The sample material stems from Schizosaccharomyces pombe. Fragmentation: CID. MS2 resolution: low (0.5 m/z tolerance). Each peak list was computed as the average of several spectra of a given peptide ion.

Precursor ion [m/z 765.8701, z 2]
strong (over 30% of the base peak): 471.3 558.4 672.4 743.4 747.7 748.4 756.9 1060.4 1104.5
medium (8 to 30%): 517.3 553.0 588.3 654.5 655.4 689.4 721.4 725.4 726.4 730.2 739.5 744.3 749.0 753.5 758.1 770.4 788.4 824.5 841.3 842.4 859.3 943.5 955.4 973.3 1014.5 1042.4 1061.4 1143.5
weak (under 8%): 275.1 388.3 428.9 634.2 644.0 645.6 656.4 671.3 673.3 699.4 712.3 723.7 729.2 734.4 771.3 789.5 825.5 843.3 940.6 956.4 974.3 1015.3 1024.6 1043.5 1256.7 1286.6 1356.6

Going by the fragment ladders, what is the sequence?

Neutral precursor mass: 1529.726 Da, from m/z 765.8701 at charge 2+.

y series, read from the C-terminus, starting from water plus a proton (19.018):
y? 471.3: +452.3 = a stretch that the mass alone does not identify
y? 558.4: +87.1 = S
y? 672.4: +114.0 = N
y? 743.4: +71.0 = A
y? 943.5: +200.1 = a mass that would fit A + E, or C + P, or L/I + S, or T + V
y? 1014.5: +71.0 = A
y? 1143.5: +129.0 = E
y? 1256.7: +113.2 = L/I
Last y -> MH+ (whole peptide): 274.0 = a mass that would fit H + H

Reading the b ions from the N-terminus, with a proton (1.007) as the start:
b2 275.1: +274.1 = a mass that would fit H + H
b3 388.3: +113.2 = L/I
b4 517.3: +129.0 = E
b5 588.3: +71.0 = A
b6 689.4: +101.1 = T
b7 788.4: +99.0 = V
b8 859.3: +70.9 = A
b9 973.3: +114.0 = N
b10 1060.4: +87.1 = S
b? 1356.6: +296.2 = a stretch that the mass alone does not identify
Subtract the last b ion from the whole peptide (MH+, less water): 156.1 = R

These singly charged ions give only part of the sequence: (274.1 Da)LEATVANS(296.2 Da)R. I and L are not distinguished.

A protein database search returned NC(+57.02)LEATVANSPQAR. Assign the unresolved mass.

Gap 274.1 -> NC(+57.02) (274.074)
Gap 296.2 -> PQA (296.148)
Calculated mass 1529.726 Da; observed 1529.726 Da.

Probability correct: 99%
Fragment assignments: [(471.3, "y4"), (558.4, "y5"), (672.4, "y6"), (743.4, "y7"), (943.5, "y9"), (1014.5, "y10"), (1143.5, "y11"), (1256.7, "y12"), (275.1, "b2"), (388.3, "b3"), (517.3, "b4"), (588.3, "b5"), (689.4, "b6"), (788.4, "b7"), (859.3, "b8"), (973.3, "b9"), (1060.4, "b10"), (1356.6, "b13"), (725.4, "y7-H2O"), (726.4, "y7-NH3"), (824.5, "y8-H2O"), (671.3, "b6-H2O"), (770.4, "b7-H2O"), (841.3, "b8-H2O"), (955.4, "b9-H2O"), (1042.4, "b10-H2O"), (842.4, "y8 or b8-NH3"), (756.9, "p-H2O^2+"), (673.3, "y6 M+1"), (744.3, "y7 M+1"), (789.5, "b7 M+1"), (974.3, "b9 M+1"), (1061.4, "b10 M+1")]